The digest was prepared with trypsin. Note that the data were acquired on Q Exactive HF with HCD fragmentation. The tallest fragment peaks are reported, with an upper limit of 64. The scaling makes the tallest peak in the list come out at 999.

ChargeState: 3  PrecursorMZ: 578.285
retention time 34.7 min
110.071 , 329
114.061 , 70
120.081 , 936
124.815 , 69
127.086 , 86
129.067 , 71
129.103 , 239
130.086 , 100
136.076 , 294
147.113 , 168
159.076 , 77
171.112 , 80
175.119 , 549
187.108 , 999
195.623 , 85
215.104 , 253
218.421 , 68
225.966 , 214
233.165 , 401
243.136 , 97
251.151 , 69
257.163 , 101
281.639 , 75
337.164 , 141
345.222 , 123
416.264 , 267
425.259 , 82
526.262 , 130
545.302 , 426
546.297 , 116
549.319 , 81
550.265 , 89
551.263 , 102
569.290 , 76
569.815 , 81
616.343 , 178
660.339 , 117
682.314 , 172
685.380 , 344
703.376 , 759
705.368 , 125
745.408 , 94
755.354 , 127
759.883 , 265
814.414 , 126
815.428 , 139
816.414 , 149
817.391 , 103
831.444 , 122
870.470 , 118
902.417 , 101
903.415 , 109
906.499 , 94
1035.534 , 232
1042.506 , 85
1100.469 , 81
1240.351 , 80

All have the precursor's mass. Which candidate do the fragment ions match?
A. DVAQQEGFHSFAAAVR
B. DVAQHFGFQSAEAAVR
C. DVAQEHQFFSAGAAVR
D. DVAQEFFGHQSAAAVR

Choice B (DVAQHFGFQSAEAAVR). Series b and y, matched ions: 6 for A, 14 for B, 6 for C and 6 for D.

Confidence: firm
Matched peaks:
| m/z | ion |
|---|---|
| 110.071 | immonium H |
| 120.081 | immonium F |
| 159.076 | int(SA) |
| 171.112 | int(VA) |
| 175.119 | y1 |
| 187.108 | a2 |
| 215.104 | b2 |
| 257.163 | y2-NH3 |
| 337.164 | int(AQH) |
| 345.222 | y3 |
| 416.264 | y4 |
| 545.302 | y5 |
| 551.263 | b5 |
| 616.343 | y6 |
| 660.339 | y12^2 |
| 703.376 | y7 |
| 755.354 | b7 |
| 759.883 | y14^2 |
| 814.414 | y8-NH3 |
| 831.444 | y8 |
| 902.417 | b8 |
| 903.415 | b8 isotope |
| 1035.534 | y10 |
| 1100.469 | b10-NH3 |